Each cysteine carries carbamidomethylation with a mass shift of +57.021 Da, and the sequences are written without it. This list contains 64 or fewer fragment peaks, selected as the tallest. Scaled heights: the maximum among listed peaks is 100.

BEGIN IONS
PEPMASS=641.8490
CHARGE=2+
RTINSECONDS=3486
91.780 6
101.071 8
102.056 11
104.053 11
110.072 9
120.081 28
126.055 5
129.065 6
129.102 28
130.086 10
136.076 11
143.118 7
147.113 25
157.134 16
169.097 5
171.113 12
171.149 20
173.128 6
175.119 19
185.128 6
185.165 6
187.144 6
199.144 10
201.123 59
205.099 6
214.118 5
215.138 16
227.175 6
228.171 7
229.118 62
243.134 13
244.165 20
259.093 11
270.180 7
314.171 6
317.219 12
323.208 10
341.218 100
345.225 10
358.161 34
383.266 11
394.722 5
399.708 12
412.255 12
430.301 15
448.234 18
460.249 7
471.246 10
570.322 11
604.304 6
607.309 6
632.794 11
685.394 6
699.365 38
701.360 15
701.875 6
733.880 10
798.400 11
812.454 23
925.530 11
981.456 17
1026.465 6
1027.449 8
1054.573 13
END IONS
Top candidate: VEELIESAAPPK (99%)
Modified residues: none; Elemental formula: C57H95N13O20; Calculated mass: 1281.6816 Da; Precursor mass error: +1.4 ppm; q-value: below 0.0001; From protein: Protein ARK2N (Ark2n, Q8BH50); Order not fixed by the main ion series: V1-E2, S7-A8
Peaks accounted for:
341.218  y3
229.118  b2
201.123  a2
699.365  y7
358.161  b3
129.102  y1-H2O
147.113  y1
812.454  y8
244.165  y2
215.138  int EL-CO
1054.573  y10
243.134  int EL
412.255  y4
925.530  y9
259.093  int EE
102.056  E immonium
570.322  y6
323.208  y3-H2O
130.086  y1-NH3
471.246  b4
227.175  int LI
169.097  int AP

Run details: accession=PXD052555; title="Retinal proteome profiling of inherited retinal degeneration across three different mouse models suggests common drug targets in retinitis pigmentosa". Organism: Mus musculus. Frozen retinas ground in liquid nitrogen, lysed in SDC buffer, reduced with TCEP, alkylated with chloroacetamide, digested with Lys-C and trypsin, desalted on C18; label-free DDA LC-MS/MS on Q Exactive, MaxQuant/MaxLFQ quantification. Recorded for this sample: material: retina; genotype: wild type; health: healthy; time: postnatal day 38; setting: dark rearing to postnatal day 28, then cyclic light rearing for 9 days; sex: female. For digestion, trypsin was used. The instrument was Q Exactive, and the fragmentation method was HCD.